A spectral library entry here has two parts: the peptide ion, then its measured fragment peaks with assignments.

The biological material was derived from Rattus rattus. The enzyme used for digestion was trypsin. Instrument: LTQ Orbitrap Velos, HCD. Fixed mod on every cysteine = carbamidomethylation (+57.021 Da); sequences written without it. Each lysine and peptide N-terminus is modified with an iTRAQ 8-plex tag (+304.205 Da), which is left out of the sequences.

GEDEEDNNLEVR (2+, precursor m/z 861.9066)
102.055 5 = imm. E;
112.087 4 = imm. R-17;
139.087 3;
141.094 6;
142.098 7;
145.102 7;
147.109 5;
158.092 13 = y1-17;
158.118 6;
159.104 3;
161.111 3;
163.110 5;
165.117 3;
175.119 47 = y1;
183.113 3;
186.076 3;
188.110 5;
188.128 3;
188.152 3;
198.076 15;
201.125 3;
201.184 40;
203.184 20;
205.190 12;
212.066 4;
219.194 11;
221.194 6;
229.093 10;
230.077 4;
241.081 3;
245.077 7;
257.161 8 = y2-17;
274.187 45 = y2;
305.211 3 = tag ion;
325.152 3;
340.151 5;
342.177 5 = internal-NNL;
356.108 4 = internal-EDE-18;
362.231 14 = b1;
374.120 3 = internal-EDE;
403.230 4 = y3;
429.089 21;
434.252 4;
444.238 5;
444.735 14;
445.120 100;
451.316 7;
463.278 5 = a2;
491.275 10 = b2;
516.315 6 = y4;
567.167 3;
606.301 18 = b3;
613.329 5 = y5-17;
630.360 5 = y5;
675.344 3;
727.373 8 = y6-17;
735.345 7 = b4;
744.399 29 = y6;
859.425 4 = y7;
864.385 5 = b5;
979.419 6 = b6;
1093.455 3 = b7;
1117.513 5 = y9;
1118.501 3 = y9 13C
ID confidence: almost certain, 99%

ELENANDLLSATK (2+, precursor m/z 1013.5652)
110.071 5;
129.102 3;
130.086 3;
139.087 8;
141.094 12;
143.101 11;
145.106 12;
147.109 12;
149.117 6;
157.098 3;
159.104 6;
161.111 5;
163.111 6;
165.118 3;
186.088 5 = internal-NA;
187.126 3;
188.110 4;
188.153 3;
201.125 3 = internal-LS;
201.184 52;
203.184 33;
205.190 18;
215.122 3;
219.194 19;
221.194 9;
223.201 7;
230.078 4 = internal-ND;
233.131 4;
251.143 3;
301.114 5 = internal-AND;
301.156 3;
304.226 3;
305.209 9 = tag ion;
316.169 4;
329.152 4;
334.180 5;
343.160 4 = internal-NDL;
398.129 3;
406.259 10 = a1;
415.158 5 = internal-NAND;
429.089 9;
431.233 3;
433.248 4;
434.252 100 = b1;
445.120 34;
451.315 17 = y1;
501.332 3;
509.164 3;
519.342 11 = a2;
526.188 4;
547.336 26 = b2;
552.362 9 = y2;
623.400 5 = y3;
648.384 7 = a3;
676.379 24 = b3;
710.432 7 = y4;
762.422 3 = a4;
790.422 23 = b4;
833.463 3 = a5;
861.459 8 = b5;
862.452 3 = b5 13C;
975.503 4 = b6;
1073.506 6 = b7-17;
1090.530 17 = b7
ID confidence: almost certain, 99%

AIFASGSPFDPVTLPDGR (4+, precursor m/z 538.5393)
169.134 6 = internal-PV-28;
187.144 5;
197.129 3 = internal-PV;
217.133 3;
222.614 16 = y4^2;
232.140 31 = y2;
279.156 3 = y5^2;
280.165 15 = internal-PVT-18;
298.177 3 = internal-PVT;
299.062 5;
300.062 9;
301.059 10;
318.704 5;
347.168 4 = y3;
354.221 3;
360.156 16 = internal-PFD;
376.247 21 = b1;
417.033 3;
418.034 6;
427.192 3 = y4-17;
429.089 9;
429.178 4;
444.220 85 = y4;
445.120 100;
451.316 8;
461.337 3 = a2;
486.200 5;
489.331 34 = b2;
495.287 3;
496.983 5;
505.326 4;
506.106 9;
522.352 10;
526.231 3;
557.305 10 = y5;
573.231 4;
604.397 7;
607.817 3;
631.330 4;
635.439 3;
636.399 18 = b3;
640.333 28 = y6-18;
644.270 3;
649.338 5;
658.352 56 = y6;
688.861 6;
697.865 5;
698.369 5;
707.437 13 = b4;
717.477 5;
738.393 3;
747.397 4;
779.912 3;
788.919 3;
794.470 5 = b5;
798.421 3;
816.544 3;
836.466 5 = y8-18;
854.474 10 = y8;
869.500 10;
920.508 3 = b7-18;
938.520 5 = b7;
1279.664 6 = b10-18;
1297.664 3 = b10
ID confidence: almost certain, 99%

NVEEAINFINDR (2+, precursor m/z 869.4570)
112.087 8 = imm. R-17;
130.097 5;
139.086 5;
141.094 10;
143.101 7;
145.101 9;
147.109 9;
149.116 5;
157.133 4;
158.092 15 = y1-17;
159.104 6;
161.110 4;
163.111 6;
175.119 94 = y1;
186.123 7;
201.184 28;
203.183 18;
205.190 12;
214.118 8;
219.194 7;
221.194 5;
228.134 16 = internal-IN;
229.118 7 = internal-VE;
230.077 8 = internal-ND;
233.164 7;
234.123 17 = internal-NF-28;
255.108 4;
259.092 11 = internal-EE;
262.118 14 = internal-NF;
273.119 10 = y2-17;
290.145 9 = y2;
299.171 11 = internal-AIN;
300.136 6;
305.208 4 = tag ion;
312.119 7 = internal-EEA-18;
330.129 14 = internal-EEA;
343.159 8 = internal-IND;
370.135 10;
374.230 5;
375.202 15 = internal-INF;
387.161 19 = y3-17;
391.255 12 = a1;
404.187 10 = y3;
418.245 5;
419.251 100 = b1;
420.231 10;
425.201 5;
472.203 6;
490.324 15 = a2;
517.272 8 = y4;
518.321 19 = b2;
543.240 7;
647.364 19 = b3;
664.339 9 = y5;
748.411 5 = a4;
761.357 7 = y6-17;
776.404 27 = b4;
778.384 10 = y6;
847.440 23 = b5;
891.469 5 = y7;
960.519 5 = b6;
962.505 12 = y8;
1074.555 5 = b7;
1091.547 5 = y9
ID confidence: almost certain, 99%

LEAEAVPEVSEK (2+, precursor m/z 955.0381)
110.072 1;
139.087 3;
141.094 4;
143.101 4;
145.102 5;
147.109 4;
149.117 2;
158.092 1;
159.104 2;
161.111 1;
163.111 2;
169.134 1;
175.119 2;
187.126 1;
199.109 2;
201.087 2;
201.184 16;
203.184 10;
205.191 6;
219.194 4;
221.195 2;
223.198 1;
227.103 7;
259.093 2;
272.124 2;
304.228 3;
305.209 4 = tag ion;
326.172 3;
344.163 2;
362.235 2;
390.298 4 = a1;
418.294 13 = b1;
429.089 22;
444.219 35;
444.552 32;
444.736 1;
444.890 13;
445.120 100;
445.214 3;
445.272 3;
445.518 3;
447.099 1;
451.312 5 = y1;
519.341 2 = a2;
547.336 11 = b2;
618.375 6 = b3;
667.392 2 = y3;
719.419 2 = a4;
747.416 15 = b4;
790.460 1 = a5;
817.446 1;
818.453 12 = b5;
917.515 2 = b6;
992.563 1 = y6;
1517.282 1;
1549.025 2
ID confidence: almost certain, 99%